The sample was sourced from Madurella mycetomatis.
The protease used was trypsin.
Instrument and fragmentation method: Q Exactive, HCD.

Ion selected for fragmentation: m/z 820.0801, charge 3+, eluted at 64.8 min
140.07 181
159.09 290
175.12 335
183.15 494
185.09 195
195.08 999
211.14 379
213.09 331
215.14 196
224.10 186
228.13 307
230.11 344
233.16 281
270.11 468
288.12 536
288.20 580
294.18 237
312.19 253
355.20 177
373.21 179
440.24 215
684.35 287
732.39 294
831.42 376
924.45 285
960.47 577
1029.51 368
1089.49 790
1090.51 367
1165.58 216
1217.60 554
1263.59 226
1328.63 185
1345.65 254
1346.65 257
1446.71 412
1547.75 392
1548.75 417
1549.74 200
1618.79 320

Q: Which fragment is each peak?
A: 175.12 y1; 684.35 y5; 831.42 y6; 960.47 y7; 1089.49 y8; 1217.60 y9; 1345.65 y10; 1446.71 y11; 1547.75 y12; 1618.79 y13; 924.45 y15++; 1029.51 y17++; 288.12 b3; 1328.63 y10-NH3; 213.09 b2-H2O; 270.11 b3-H2O; 183.15 int. LP-CO; 211.14 int. LP; 215.14 int. LT; 230.11 int. TQ; 294.18 int. PLT-H2O; 312.19 int. PLT; 1346.65 y10 13C; 1548.75 y12 13C

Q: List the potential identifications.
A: ETGLPLTQATTQKEEFTNFFR
P(correct): 99%
Competing matches: none

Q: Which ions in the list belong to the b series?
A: b3.